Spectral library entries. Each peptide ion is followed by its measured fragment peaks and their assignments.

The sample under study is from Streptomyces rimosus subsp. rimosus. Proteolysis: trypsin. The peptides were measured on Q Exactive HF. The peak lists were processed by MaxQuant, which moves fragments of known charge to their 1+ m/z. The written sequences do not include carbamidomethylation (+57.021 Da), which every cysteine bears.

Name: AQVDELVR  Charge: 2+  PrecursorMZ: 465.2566
70.066 581
72.082 548 = immonium V
84.045 85 = immonium E-H2O
84.081 309
86.097 713 = immonium L/I
89.072 622
101.071 80 = immonium Q
110.072 510
120.081 164
129.103 266
136.075 120
143.118 261
147.113 135
155.081 71
157.133 76
158.092 77 = y1-NH3
159.113 88
166.049 107
169.097 103
171.113 107
172.108 84 = a2
175.119 495 = y1
183.077 458 = b2-NH3
183.112 79
186.124 127
191.095 135
200.103 797 = b2
204.135 70
223.155 80
251.151 114
257.160 77 = y2-NH3
274.187 91 = y2
366.178 99
387.273 117 = y3
516.316 323 = y4
631.342 464 = y5
730.410 1000 = y6
760.379 128
840.458 218 = y7-H2O
841.442 201 = y7-NH3
Certainty: confident, 99%

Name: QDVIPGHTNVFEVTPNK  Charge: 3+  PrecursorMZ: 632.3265
147.113 141 = y1
197.129 405
212.103 184 = internal PN
215.140 616
225.124 193
226.083 150 = b2-H2O
243.134 173
244.093 222 = b2
261.155 158 = y2
292.141 131 = internal PGH
298.140 122
325.152 162 = b3-H2O
341.182 174 = y3-NH3
343.162 235 = b3
354.167 178
358.209 1000 = y3
390.165 132
438.236 180 = b4-H2O
459.258 280 = y4
536.273 853 = b5-NH3
606.301 238 = internal PGHTNV
651.301 234
687.367 160 = y6
729.368 145 = b7-H2O
780.341 308
834.436 327 = y7
882.414 226
893.428 296
944.460 126 = b9-H2O
981.479 172
1022.468 331
1047.547 199 = y9
1064.517 154
1082.531 156
1148.596 252 = y10
1267.646 150 = y11-H2O
1285.658 207 = y11
1319.640 165 = b12-H2O
1421.719 312 = y13-H2O
1439.730 781 = y13
Certainty: confident, 99%

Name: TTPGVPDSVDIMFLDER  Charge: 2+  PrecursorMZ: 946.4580
136.076 40
155.082 268 = internal PG
159.092 29
172.108 32
175.120 38 = y1
203.103 26 = b2
213.088 32 = internal PD
226.156 110
254.151 219 = internal PGV
258.125 97
300.121 22 = internal PDS
304.162 176 = y2
348.193 26
357.178 38 = b4
394.209 23
420.226 33
438.235 42 = b5-H2O
440.230 39
458.238 27
514.217 34 = internal PDSVD
559.301 94
679.344 45 = y5
793.385 26
810.383 71 = y6
923.468 113 = y7
987.494 33
1038.495 96 = y8
1076.504 229
1086.560 22
1137.565 34 = y9
1216.601 23
1224.596 136 = y10
1288.585 184
1339.626 49 = y11
1418.660 41 = y12-H2O
1430.695 33
1436.676 1000 = y12
1536.708 38
1592.768 33 = y14
1689.820 117 = y15
Certainty: confident, 99%